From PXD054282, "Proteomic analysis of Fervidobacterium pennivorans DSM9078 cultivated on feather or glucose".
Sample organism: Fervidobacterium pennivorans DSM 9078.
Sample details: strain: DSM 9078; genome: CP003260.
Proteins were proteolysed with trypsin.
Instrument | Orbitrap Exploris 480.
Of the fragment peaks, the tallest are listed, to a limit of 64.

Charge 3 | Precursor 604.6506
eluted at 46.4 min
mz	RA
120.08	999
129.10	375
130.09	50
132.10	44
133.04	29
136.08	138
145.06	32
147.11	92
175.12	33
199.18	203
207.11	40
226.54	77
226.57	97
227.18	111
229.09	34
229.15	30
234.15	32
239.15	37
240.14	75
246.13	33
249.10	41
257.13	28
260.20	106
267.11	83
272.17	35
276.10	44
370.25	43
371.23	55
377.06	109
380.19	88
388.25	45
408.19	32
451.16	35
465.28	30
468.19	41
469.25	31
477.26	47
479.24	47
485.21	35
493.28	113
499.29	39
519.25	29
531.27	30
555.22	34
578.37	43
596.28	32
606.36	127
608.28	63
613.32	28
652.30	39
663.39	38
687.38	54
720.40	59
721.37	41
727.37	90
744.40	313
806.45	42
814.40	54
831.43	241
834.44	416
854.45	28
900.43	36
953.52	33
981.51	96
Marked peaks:
132.10,y1 +L
260.20,y2 +K
388.25,y3 +Q
687.38,y6 +GNQ
744.40,y7 +G
831.43,y8 +S
227.18,b2 +II
493.28,b4 +EH
606.36,b5 +L
663.39,b6 +G
720.40,b7 +G
834.44,b8 +N
981.51,b9 +F
370.25,y3-H2O
371.23,y3-NH3
499.29,y4-NH3
727.37,y7-NH3
814.40,y8-NH3
199.18,a2
465.28,a4
806.45,a8
953.52,a9
145.06,internal SG
229.09,internal GGN
249.10,internal EH-H2O
257.13,internal QQ
267.11,internal EH
380.19,internal IEH
120.08,immonium F
Call: IIEHLGGNFSGGNQQKL
Reliability: 0.99
Could also be: none found
Modified residues: none; Molecular formula: C79H126N24O25; Monoisotopic mass: 1810.9326 Da; Precursor error: -1.4 ppm; Intensity explained: 65%; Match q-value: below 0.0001; Protein's organism: Fervidobacterium pennivorans; Order taken from the database: E3-H4, G12-Q14